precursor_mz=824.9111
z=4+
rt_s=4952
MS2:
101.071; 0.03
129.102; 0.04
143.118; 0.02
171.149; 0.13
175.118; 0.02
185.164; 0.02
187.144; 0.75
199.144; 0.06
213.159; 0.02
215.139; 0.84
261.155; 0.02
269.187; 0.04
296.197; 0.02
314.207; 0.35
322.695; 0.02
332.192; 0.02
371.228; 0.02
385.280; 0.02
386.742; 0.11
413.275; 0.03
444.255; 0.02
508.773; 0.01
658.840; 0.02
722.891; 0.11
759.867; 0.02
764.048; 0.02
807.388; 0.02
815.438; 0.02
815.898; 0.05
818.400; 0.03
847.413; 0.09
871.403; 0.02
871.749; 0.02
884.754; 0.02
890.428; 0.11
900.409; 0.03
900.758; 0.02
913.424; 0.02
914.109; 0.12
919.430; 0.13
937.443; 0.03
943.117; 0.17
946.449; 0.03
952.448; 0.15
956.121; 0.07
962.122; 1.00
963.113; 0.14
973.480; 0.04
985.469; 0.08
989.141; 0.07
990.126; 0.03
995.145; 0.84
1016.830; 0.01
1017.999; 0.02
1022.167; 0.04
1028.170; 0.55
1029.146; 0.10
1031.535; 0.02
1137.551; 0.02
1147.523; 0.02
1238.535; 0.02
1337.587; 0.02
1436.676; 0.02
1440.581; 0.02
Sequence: TLVVGSAESYTSRPSDSDVSLEEDREALRK
Posterior probability: 0.99
Modified residues: none; Elemental formula: C137H226N40O54; Calculated mass: 3295.6168 Da; Error: -0.5 ppm; Intensity explained: 79%; Bond coverage: 15 of 29; Protein match: Voltage-dependent L-type calcium channel subunit beta-1 (Cacnb1, A2A542); Residues: 7-36; Protein's organism: Mus musculus; Stretches of unproven order: T1-L2, T11-R13, P14-D18, V19-E22, R25-E26, A27-K30
What each peak is:
- 129.102: y1-H2O
- 171.149: internal-VV-CO
- 185.164: internal-LV-CO
- 187.144: a2
- 199.144: internal-VV
- 213.159: internal-LV
- 215.139: b2
- 296.197: b3-H2O
- 314.207: b3
- 385.280: a4
- 386.742: y6++
- 413.275: b4
- 444.255: y7++
- 508.773: y8++
- 722.891: y12++
- 759.867: b15-NH3++
- 764.048: y20+++
- 818.400: y21+++
- 847.413: y22+++
- 890.428: y23+++
- 914.109: y24+++
- 937.443: b26+++
- 943.117: y25+++
- 962.122: y26+++
- 973.480: y17++
- 995.145: y27+++
- 1028.170: y28+++

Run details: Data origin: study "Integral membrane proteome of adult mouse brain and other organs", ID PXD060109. The sample comes from Mus musculus. Proteins were digested with trypsin.